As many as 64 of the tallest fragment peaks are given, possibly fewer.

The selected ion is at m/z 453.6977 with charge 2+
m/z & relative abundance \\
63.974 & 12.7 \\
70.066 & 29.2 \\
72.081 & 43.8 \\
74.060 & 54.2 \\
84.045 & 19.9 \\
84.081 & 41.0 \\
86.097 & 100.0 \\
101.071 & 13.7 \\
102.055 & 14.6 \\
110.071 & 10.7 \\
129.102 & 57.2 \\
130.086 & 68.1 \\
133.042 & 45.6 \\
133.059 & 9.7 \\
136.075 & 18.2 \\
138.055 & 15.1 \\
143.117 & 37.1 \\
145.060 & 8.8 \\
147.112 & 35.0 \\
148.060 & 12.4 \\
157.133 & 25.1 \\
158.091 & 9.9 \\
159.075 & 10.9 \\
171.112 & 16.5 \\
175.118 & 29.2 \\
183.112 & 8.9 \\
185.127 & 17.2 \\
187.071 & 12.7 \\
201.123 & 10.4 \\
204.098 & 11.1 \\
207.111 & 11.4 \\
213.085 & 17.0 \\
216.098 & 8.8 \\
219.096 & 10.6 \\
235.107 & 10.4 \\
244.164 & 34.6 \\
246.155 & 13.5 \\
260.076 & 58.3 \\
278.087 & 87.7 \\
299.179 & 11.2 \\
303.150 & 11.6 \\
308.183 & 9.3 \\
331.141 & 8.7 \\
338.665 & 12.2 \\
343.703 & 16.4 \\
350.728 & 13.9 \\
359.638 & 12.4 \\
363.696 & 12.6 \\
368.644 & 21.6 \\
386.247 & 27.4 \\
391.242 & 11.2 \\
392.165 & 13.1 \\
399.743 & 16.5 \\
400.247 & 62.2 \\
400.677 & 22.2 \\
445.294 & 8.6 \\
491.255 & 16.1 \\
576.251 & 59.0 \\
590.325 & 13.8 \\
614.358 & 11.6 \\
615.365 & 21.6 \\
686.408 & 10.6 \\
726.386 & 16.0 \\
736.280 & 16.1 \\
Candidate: VAC[+57.0215]PSC[+57.0215]GR [highly likely]
Modifications: carbamidomethylation on C3 and carbamidomethylation on C6 | Elemental formula: C34H59N13O12S2 | Monoisotopic mass: 905.3848 Da | Precursor error: -4.3 ppm | Intensity explained: 23% | Backbone bonds with an ion: 4 of 7 | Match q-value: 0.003 | Stretches of unproven order: V1-A2, P4-S5, C6-G7
Assigned peaks: 175.118 [y1 +R]; 392.165 [y3 +C[+57.0215]G]; 576.251 [y5 +PS]; 736.280 [y6 +C[+57.0215]]; 368.644 [y6²⁺]; 171.112 [b2 +VA]; 331.141 [b3 +C[+57.0215]]; 158.091 [y1-NH3]; 359.638 [y6-H2O²⁺]; 143.117 [a2]; 70.066 [imm. P]; 72.081 [imm. V]; 133.042 [imm. C(cam)]

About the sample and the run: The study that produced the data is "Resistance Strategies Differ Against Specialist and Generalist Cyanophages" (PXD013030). Recorded for this sample: organism: Synechococcus; treatment: cyanophage infection. Proteins were digested with trypsin. The fragmentation method was HCD, and the measurements were made on Q Exactive.